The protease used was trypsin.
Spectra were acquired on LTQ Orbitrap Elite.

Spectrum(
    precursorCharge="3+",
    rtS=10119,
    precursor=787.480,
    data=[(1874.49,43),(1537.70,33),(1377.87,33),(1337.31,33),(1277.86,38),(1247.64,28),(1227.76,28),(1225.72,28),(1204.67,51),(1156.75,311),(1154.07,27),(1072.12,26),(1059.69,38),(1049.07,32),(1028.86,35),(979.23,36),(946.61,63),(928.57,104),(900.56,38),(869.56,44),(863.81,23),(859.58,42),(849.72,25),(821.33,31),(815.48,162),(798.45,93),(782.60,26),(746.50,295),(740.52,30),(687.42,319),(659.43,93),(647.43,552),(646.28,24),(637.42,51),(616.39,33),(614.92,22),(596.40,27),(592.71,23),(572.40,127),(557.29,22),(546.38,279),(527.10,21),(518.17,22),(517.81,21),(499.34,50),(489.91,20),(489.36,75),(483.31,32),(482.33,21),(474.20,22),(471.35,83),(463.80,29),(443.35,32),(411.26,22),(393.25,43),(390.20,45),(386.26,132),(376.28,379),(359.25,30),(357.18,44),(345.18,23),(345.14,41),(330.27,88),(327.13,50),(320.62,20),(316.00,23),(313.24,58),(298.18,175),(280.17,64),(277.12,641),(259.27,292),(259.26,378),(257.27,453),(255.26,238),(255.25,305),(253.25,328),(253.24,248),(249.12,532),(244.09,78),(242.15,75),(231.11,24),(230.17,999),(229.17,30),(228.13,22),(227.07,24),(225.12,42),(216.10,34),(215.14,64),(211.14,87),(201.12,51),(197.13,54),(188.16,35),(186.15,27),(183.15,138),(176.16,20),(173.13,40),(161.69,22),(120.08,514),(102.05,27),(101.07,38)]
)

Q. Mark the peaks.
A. 376.28 = y1 | 489.36 = y2 | 546.38 = y3 | 647.43 = y4 | 746.50 = y5 | 859.58 = y6 | 946.61 = y7 | 1059.69 = y8 | 1156.75 = y9 | 277.12 = b2 | 390.20 = b3 | 1204.67 = b8 | 359.25 = y1-NH3 | 471.35 = y2-H2O | 249.12 = a2 | 280.17 = internal-PIS-H2O | 298.18 = internal-PIS | 327.13 = internal-QDT-H2O | 345.14 = internal-QDT | 357.18 = internal-IQD | 411.26 = internal-PISI | 572.40 = internal-TLK(tmt) | 687.42 = internal-DTLK(tmt) | 101.07 = imm(Q) | 102.05 = imm(E) | 120.08 = imm(F) | 230.17 = intact tag

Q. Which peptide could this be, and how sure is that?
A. FEIQDTLK(tmt)PISIVTGLK(tmt), confident, 99%

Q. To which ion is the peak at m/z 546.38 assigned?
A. For m/z 546.38, the assignment is y3: the last 3 residues (GLK), charge 1+.

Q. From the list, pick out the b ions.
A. b2, b3 and b8.

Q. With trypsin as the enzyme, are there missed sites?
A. Count: 0.